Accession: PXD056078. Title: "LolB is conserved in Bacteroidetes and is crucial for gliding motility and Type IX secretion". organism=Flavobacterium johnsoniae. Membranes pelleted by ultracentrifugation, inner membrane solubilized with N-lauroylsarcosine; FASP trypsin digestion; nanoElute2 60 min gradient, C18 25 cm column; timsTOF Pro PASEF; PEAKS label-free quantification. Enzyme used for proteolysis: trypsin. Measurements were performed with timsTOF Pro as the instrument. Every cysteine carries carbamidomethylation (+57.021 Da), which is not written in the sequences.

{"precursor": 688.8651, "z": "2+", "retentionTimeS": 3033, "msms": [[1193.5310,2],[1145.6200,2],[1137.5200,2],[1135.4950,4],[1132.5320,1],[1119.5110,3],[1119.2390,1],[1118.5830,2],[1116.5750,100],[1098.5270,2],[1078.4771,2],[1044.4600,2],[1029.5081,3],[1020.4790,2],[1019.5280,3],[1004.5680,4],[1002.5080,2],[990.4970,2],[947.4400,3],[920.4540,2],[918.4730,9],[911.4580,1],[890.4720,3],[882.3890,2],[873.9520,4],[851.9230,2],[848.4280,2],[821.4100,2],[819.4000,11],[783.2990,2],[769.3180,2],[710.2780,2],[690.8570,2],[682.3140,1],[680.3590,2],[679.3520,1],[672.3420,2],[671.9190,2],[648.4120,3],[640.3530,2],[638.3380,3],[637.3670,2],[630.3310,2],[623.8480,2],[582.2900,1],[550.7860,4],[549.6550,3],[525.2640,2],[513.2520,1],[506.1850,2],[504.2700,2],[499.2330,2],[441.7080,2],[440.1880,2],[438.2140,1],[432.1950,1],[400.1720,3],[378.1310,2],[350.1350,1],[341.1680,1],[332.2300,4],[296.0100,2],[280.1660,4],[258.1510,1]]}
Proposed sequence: LFPTVFFSYQK (firm, 99%)
Modifications: none
Mass error: -1.4 ppm
Backbone bonds with an ion: 6 of 10
Source protein: TonB-dependent receptor (Fjoh_2098, A5FI41)
Position in protein: 521-531
Order taken from the database: L1-F2, S8-K11
Identified fragments:
525.2640	y4
672.3420	y5
819.4000	y6
918.4730	y7
1019.5280	y8
1116.5750	y9
1002.5080	y8-NH3
680.3590	parent-NH3++